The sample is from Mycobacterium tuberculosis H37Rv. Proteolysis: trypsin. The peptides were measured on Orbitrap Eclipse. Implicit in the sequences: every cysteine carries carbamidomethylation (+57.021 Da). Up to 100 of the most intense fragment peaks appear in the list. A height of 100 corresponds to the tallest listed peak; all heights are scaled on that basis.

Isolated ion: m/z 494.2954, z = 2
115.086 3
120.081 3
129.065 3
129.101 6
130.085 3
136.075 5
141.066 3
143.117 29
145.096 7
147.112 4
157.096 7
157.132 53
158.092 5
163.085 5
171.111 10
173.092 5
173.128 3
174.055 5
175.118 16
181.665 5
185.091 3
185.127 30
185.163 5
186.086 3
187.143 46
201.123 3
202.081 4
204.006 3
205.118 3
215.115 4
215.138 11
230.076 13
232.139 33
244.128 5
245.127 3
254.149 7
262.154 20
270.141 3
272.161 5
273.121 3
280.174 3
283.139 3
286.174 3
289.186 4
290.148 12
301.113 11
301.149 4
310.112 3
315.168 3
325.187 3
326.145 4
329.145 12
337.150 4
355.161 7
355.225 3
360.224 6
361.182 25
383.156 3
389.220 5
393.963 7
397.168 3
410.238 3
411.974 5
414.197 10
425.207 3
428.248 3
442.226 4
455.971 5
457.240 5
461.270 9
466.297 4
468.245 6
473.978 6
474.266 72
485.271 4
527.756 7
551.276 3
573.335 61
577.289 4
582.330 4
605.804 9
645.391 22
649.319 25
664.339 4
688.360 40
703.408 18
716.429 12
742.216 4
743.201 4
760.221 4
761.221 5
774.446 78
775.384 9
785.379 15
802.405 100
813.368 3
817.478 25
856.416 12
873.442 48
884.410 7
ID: AVTAALTAAAK
Estimated probability: 0.90
Other contenders: none
Mods: none; Mass error: +0.2 ppm; Share of listed intensity explained: 12%; Cleavages seen: 7 of 10; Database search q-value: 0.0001; Protein's organism: Mycobacterium tuberculosis; Neutral mass: 986.576 Da; Stretches of unproven order: A1-V2, A5-L6
Explained peaks: 147.11 y1+, 289.19 y3+, 360.22 y4+, 461.27 y5+, 645.39 y7+, 716.43 y8+, 817.48 y9+, 171.11 b2+, 272.16 b3+, 129.10 y1-H2O+, 130.09 y1-NH3+, 201.12 y2-NH3+, 254.15 b3-H2O+, 325.19 b4-H2O+, 143.12 a2+
Probably co-isolated: LANDVLEGR (2+, m/z 493.77): 175.12 y1+, 185.13 b2+, 232.14 y2+, 361.18 y3+, 414.20 b4+, 474.27 y4+, 573.34 y5+, 688.36 y6+, 802.41 y7+, 873.44 y8+